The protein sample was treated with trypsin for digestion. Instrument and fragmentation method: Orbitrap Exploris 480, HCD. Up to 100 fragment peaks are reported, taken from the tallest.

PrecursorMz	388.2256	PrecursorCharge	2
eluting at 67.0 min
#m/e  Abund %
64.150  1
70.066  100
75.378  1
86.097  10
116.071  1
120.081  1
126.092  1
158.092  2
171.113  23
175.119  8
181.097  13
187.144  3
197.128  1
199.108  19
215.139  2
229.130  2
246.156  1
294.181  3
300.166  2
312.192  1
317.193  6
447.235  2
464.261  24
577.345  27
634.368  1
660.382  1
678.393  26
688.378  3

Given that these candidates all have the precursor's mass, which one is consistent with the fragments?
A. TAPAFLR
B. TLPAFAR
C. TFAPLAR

(B)

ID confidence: good, 85%
Alternative assignments: TLPFAAR [speculative, 10%]
Labelled peaks under the best match: 175.119: y1; 246.156: y2; 464.261: y4; 215.139: b2; 312.192: b3; 158.092: y1-NH3; 229.130: y2-NH3; 447.235: y4-NH3; 197.128: b2-H2O; 294.181: b3-H2O; 187.144: a2; 70.066: Imm-P; 86.097: Imm-L/I; 120.081: Imm-F